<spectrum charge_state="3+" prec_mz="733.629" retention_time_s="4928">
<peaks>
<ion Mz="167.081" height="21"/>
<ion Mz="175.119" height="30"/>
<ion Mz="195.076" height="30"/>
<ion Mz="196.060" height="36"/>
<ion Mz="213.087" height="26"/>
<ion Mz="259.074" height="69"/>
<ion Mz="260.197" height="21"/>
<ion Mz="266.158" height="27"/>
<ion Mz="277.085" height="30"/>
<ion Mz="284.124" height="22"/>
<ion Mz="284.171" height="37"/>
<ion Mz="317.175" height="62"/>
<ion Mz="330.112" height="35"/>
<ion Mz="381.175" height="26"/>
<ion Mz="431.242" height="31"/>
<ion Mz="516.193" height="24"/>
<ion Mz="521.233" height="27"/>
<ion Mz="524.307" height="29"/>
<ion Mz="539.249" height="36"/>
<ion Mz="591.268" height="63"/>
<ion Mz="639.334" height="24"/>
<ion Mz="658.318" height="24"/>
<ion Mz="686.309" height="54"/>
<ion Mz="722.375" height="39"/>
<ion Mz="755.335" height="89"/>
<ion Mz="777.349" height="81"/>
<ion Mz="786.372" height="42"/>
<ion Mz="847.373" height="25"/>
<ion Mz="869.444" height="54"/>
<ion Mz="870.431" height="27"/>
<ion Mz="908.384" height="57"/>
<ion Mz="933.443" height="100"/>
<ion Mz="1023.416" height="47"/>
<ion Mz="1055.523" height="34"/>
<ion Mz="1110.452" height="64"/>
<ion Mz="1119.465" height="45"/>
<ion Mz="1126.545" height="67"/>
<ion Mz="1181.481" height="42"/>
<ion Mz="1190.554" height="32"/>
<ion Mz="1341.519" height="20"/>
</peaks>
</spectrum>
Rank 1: GDPPADGTFC[+57.0215]ASDMWC[+57.0215]FHK - 99%
Elemental formula: C95H131N25O30S3; Calculated mass: 2197.8656 Da; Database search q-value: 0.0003; Order taken from the database: G1-F9, H18-K19
Fragment matches:
284.124	internal PAD
284.171	y2
381.175	internal DPPA
431.242	y3
539.249	internal PPADGT
591.268	y4
777.349	y5
908.384	y6
1023.416	y7
1110.452	y8
1181.481	y9
1341.519	y10
Likely interfering peptide: EM[+15.9949]AWFM[+15.9949]DTYIK (2+, m/z 733.82): y2 260.197, b2 277.085, y4 524.307, y5 639.334, y6 786.372, y7 933.443, y9 1190.554

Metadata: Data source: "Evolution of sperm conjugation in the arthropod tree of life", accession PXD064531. Recorded for this sample: organism: Cuerna striata; material: spermatostyles (pooled from several males); extract: SDS-PAGE gel slice, in-gel tryptic digest; fraction: gel slice 4. enzyme=trypsin. Which instrument? Orbitrap Fusion Lumos.